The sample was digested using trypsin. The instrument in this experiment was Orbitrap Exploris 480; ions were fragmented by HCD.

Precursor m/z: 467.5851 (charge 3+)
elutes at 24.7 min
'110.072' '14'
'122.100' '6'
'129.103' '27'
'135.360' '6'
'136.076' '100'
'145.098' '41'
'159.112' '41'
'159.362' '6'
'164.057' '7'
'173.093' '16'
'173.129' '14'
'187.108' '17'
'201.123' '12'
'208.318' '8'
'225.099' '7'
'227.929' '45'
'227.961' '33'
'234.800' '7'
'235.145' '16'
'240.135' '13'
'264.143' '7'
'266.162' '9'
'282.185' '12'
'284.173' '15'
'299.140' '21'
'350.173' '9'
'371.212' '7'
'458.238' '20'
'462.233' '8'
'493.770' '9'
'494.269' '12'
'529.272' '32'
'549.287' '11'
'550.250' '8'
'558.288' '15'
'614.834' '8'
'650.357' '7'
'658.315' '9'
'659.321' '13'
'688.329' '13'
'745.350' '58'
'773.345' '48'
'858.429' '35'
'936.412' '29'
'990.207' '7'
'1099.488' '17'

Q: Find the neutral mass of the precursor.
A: First m/z − 1.00728, then × 3: 1399.733 Da.

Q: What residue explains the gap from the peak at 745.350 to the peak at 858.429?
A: They sit 113.079 apart, and that matches leucine or isoleucine (L/I) (residue mass 113.084).

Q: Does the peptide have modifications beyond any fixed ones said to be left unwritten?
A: No reportable modification.

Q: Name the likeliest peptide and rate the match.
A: TAIEKLGPEEASR (prob. 0.99)

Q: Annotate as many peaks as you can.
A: 462.23 = y4 | 688.33 = y6 +PE | 745.35 = y7 +G | 858.43 = y8 +L | 493.77 = y9++ +K | 558.29 = y10++ +E | 614.83 = y11++ +I | 650.36 = y12++ +A | 173.09 = b2 +TA | 549.29 = y10-H2O++ | 145.10 = a2